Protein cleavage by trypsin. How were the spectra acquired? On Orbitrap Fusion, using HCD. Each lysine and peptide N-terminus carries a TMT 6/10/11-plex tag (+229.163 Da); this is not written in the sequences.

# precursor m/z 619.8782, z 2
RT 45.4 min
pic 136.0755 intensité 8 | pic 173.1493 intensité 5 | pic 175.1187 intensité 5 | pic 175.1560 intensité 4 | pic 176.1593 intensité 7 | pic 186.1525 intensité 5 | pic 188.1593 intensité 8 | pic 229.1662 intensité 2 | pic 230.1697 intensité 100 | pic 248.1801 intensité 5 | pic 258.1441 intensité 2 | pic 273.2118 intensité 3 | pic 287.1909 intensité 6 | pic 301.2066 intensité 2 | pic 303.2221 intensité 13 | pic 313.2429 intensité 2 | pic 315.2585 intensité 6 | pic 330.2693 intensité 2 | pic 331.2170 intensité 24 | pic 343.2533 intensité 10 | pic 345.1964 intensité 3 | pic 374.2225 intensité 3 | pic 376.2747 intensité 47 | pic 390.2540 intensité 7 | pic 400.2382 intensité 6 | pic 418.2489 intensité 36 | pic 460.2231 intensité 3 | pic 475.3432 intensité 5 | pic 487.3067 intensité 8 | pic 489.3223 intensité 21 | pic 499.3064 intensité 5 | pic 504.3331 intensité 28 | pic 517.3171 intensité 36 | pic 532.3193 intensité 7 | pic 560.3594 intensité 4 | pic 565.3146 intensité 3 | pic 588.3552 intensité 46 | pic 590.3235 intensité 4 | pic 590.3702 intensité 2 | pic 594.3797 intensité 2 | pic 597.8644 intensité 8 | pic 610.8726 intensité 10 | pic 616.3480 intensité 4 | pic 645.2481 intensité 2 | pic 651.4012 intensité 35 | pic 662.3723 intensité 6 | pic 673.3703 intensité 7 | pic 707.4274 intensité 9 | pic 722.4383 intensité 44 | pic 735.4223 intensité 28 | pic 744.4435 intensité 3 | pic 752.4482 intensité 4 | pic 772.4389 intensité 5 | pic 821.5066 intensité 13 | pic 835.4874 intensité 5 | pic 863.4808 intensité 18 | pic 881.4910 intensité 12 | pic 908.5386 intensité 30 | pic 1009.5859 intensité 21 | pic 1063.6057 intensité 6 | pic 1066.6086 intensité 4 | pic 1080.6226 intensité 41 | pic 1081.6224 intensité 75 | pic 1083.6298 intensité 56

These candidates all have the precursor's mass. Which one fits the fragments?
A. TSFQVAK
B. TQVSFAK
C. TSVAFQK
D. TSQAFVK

C, i.e. TSVAFQK.

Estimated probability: 99%
Fragment ions:
ion	m/z
y1+	376.2747
y2+	504.3331
y3+	651.4012
y4+	722.4383
y5+	821.5066
y6+	908.5386
b1+	331.2170
b2+	418.2489
b3+	517.3171
b4+	588.3552
b5+	735.4223
b6+	863.4808
y2-NH3+	487.3067
b2-H2O+	400.2382
b3-H2O+	499.3064
a1+	303.2221
a2+	390.2540
a3+	489.3223
a4+	560.3594
a5+	707.4274
a6+	835.4874
p-H2O++	610.8726
int(SVA)	258.1441
intact tag	230.1697